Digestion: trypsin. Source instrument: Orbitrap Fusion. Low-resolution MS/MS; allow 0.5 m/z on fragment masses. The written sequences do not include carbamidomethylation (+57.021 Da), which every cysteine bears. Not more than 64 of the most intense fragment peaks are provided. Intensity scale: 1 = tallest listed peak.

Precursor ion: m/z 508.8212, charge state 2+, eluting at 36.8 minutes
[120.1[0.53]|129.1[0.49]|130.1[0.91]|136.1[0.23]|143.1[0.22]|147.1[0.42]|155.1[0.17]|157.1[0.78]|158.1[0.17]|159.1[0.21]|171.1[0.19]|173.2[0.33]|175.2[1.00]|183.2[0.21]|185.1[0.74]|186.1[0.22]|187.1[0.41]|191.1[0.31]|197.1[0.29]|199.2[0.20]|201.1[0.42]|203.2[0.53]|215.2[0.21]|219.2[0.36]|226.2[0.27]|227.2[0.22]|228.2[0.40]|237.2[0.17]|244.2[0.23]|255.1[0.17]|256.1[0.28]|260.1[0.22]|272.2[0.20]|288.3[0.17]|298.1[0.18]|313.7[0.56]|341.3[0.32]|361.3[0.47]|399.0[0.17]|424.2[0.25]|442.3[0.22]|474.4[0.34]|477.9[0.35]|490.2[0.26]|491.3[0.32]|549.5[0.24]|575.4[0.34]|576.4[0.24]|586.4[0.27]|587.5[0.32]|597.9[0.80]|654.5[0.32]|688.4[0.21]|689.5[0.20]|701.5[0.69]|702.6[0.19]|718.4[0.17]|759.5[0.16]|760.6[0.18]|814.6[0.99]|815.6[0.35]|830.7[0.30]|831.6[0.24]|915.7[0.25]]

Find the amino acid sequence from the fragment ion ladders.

Charge 2+ and m/z 508.8212 put the neutral mass of the precursor at 1015.628 Da.

With water plus a proton (19.018) as the starting point, the y ladder from the C-terminus reads:
y1 147.1: +128.1 = K/Q
y2 260.1: +113.0 = L/I
y3 361.3: +101.2 = T
y4 474.4: +113.1 = L/I
y5 587.5: +113.1 = L/I
y6 701.5: +114.0 = N
y7 814.6: +113.1 = L/I
y8 915.7: +101.1 = T
What remains between the final y ion and the whole peptide (MH+)? 100.9 = T

Assigned peptide TTLNLLTLK, theoretical mass 1015.628 Da. The steps do not tell L from I or K from Q, so the letters chosen there are not shown by the ladders.

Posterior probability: 99%
Peak annotations: 129.1 is y(1)-H2O | 147.1 is y(1) | 175.2 is a(2) | 185.1 is b(2)-H2O | 203.2 is b(2) | 260.1 is y(2) | 288.3 is a(3) | 361.3 is y(3) | 474.4 is y(4) | 587.5 is y(5) | 701.5 is y(6) | 702.6 is y(6) isotope | 814.6 is y(7) | 815.6 is y(7) isotope | 915.7 is y(8)